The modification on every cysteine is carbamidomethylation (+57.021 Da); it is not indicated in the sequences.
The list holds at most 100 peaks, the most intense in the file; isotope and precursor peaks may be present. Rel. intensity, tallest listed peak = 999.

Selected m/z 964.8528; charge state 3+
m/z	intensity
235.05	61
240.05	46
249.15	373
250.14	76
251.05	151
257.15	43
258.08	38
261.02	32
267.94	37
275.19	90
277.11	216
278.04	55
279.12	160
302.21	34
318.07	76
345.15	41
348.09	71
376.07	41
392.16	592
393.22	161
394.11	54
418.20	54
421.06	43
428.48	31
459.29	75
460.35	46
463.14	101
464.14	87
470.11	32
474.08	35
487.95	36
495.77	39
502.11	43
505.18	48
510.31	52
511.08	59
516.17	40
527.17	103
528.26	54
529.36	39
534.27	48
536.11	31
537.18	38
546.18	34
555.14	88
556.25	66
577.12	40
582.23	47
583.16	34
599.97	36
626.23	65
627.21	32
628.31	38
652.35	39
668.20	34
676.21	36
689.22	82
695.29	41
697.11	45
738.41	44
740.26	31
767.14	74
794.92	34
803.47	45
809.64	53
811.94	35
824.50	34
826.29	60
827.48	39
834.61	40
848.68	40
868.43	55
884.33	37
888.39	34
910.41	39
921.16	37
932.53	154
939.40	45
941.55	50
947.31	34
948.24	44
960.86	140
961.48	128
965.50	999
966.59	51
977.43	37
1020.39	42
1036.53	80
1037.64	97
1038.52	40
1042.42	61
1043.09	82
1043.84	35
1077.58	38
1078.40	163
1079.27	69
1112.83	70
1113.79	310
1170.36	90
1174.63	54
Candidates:
* YIDYLAAYGPIITGHAHPHITEAIKK	high
Modified residues: none
Theoretical neutral mass: 2891.5334 Da
Bond coverage: 10 of 25
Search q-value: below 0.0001
Source protein: Glutamate-1-semialdehyde 2,1-aminomutase 2 (gsaB, P71084)
Neutral mass: 2891.537 Da
Order not shown by the fragments: Y1-I2, A7-G9, P10-H17, H19-E22, A23-I24
Peak assignments: 392.16 is b3, 249.15 is a2, 277.11 is b2, 393.22 is b3 isotope, 932.53 is y17^2+, 527.17 is a4, 275.19 is y2, 555.14 is b4, 689.22 is y19-H2O^3+ or y6, 1036.53 is y9, 459.29 is y4, 257.15 is y2-H2O, 537.18 is b4-H2O, 1077.58 is y20^2+, 977.43 is b18^2+, 668.20 is b5

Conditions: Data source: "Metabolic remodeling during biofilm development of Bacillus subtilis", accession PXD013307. The sample was obtained from Bacillus subtilis subsp. subtilis NCIB 3610 = ATCC 6051 = DSM 10. Sample details: strain: NCIB 3610; material: pellicle biofilm cells; time: 32 h. Protease for the digest: trypsin. Tandem mass spectra were obtained by HCD. Fragments were measured at unit resolution, so match them within 0.5 m/z.